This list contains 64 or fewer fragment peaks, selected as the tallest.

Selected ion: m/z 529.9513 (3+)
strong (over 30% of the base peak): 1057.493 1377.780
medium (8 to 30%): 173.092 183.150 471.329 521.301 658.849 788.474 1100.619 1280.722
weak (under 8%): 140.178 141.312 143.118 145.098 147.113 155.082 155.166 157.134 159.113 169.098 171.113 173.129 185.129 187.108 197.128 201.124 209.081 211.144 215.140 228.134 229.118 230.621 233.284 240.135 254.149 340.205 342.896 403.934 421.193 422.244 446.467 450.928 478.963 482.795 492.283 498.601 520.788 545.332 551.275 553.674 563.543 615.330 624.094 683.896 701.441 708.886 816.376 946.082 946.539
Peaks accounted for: y1 (147.113) | y4 (471.329) | y6 (701.441) | y7 (788.474) | y9 (946.539) | y11 (1100.619) | y12++ (615.330) | y13++ (658.849) | b2 (173.092) | b2-H2O (155.082) | b3-H2O (254.149) | a2 (145.098)
Candidate: ATVSEGPSASVMPVKK - secure
PTMs: none
Precursor error: -1.1 ppm

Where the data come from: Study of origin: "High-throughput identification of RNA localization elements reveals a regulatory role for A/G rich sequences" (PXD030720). Organism(s): Mus musculus. The sample: material: RNA pull-down eluate from differentiated neuronal cell lysate; extract: desthiobiotinylated RNA affinity purification. Peptides were generated by digestion with trypsin. Measurements were performed with Q Exactive HF as the instrument. Where isotope peaks gave a fragment's charge, it was converted to its singly charged m/z.